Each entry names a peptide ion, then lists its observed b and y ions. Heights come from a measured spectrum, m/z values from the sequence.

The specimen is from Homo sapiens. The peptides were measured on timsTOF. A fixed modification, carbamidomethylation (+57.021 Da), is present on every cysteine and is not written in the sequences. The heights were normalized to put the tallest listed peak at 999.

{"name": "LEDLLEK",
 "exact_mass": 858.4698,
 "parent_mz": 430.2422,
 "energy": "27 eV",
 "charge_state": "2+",
 "peak_mz": [617.350, 389.239, 746.393, 243.134, 276.155, 502.324, 358.161, 471.245],
 "relInt": [999, 406, 380, 358, 351, 351, 309, 122],
 "label": ["y5", "y3", "y6", "b2", "y2", "y4", "b3", "b4"]}

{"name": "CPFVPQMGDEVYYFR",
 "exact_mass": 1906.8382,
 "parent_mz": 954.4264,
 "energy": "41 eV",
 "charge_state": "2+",
 "peak_mz": [405.159, 504.228, 601.280, 258.091, 729.339, 648.314, 860.379, 876.425, 1503.694, 1048.473, 1404.625, 485.251, 1423.602],
 "relInt": [999, 572, 474, 438, 386, 335, 309, 268, 227, 196, 190, 185, 144],
 "label": ["b3", "b4", "b5", "b2", "b6", "y4", "b7", "y6", "y12", "y8", "y11", "y3", "b12"]}

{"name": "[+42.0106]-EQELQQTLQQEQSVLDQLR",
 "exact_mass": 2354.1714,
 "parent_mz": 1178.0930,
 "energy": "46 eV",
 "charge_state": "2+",
 "peak_mz": [416.262, 531.289, 1087.574, 644.373, 429.162, 288.203, 798.363, 958.532, 899.411, 1525.713, 1215.633, 542.246, 670.304, 1140.553, 743.441, 830.473, 1397.654, 1343.691, 1268.612, 1557.823],
 "relInt": [999, 918, 821, 674, 629, 621, 548, 511, 488, 400, 370, 363, 355, 348, 340, 318, 311, 274, 259, 252],
 "label": ["y3", "y4", "y9", "y5", "b3", "y2", "b6", "y8", "b7", "b12", "y10", "b4", "b5", "b9", "y6", "y7", "b11", "y11", "b10", "y13"]}